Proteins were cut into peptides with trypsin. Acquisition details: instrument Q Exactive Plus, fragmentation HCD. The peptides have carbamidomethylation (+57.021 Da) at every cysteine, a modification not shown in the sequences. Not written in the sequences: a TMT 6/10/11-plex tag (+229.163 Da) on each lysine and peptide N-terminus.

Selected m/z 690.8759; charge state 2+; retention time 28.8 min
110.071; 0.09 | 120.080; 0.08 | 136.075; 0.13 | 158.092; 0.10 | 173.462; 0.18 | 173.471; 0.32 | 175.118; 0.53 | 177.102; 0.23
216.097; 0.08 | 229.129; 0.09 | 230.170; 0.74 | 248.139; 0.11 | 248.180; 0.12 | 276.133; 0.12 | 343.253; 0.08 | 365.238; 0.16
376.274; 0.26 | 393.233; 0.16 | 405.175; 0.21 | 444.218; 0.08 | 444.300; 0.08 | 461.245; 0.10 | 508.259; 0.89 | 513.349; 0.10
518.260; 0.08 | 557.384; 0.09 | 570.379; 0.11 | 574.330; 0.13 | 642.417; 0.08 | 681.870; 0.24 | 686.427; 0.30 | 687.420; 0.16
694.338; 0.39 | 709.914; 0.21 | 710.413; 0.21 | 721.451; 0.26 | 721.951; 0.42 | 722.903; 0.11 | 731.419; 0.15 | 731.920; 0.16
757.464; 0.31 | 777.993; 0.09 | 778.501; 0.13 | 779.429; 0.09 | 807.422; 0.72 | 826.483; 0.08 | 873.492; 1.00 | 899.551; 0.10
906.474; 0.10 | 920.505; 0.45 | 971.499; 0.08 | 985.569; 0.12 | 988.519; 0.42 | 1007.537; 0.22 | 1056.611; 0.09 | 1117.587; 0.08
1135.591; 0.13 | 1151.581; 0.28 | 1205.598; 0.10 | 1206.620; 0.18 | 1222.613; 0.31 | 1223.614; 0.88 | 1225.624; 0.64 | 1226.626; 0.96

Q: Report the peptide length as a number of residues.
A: The peptide has 9 residues.

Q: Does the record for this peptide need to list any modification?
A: No modification to report.

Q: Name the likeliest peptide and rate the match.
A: YDWLLSQAR
Confidence in the match: firm

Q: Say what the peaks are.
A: [(136.075, "Imm-Y"), (158.092, "y1-NH3"), (175.118, "y1"), (216.097, "SQ internal"), (229.129, "y2-NH3"), (230.170, "whole tag"), (365.238, "a1"), (393.233, "b1"), (444.218, "y4-NH3"), (461.245, "y4"), (508.259, "b2"), (574.330, "y5"), (681.870, "parent-H2O²⁺"), (687.420, "y6"), (694.338, "b3"), (779.429, "a4"), (807.422, "b4"), (873.492, "y7"), (920.505, "b5"), (971.499, "y8-NH3"), (988.519, "y8"), (1007.537, "b6"), (1117.587, "b7-H2O"), (1135.591, "b7")]

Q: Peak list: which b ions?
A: b1, b2, b3, b4, b5, b6 and b7.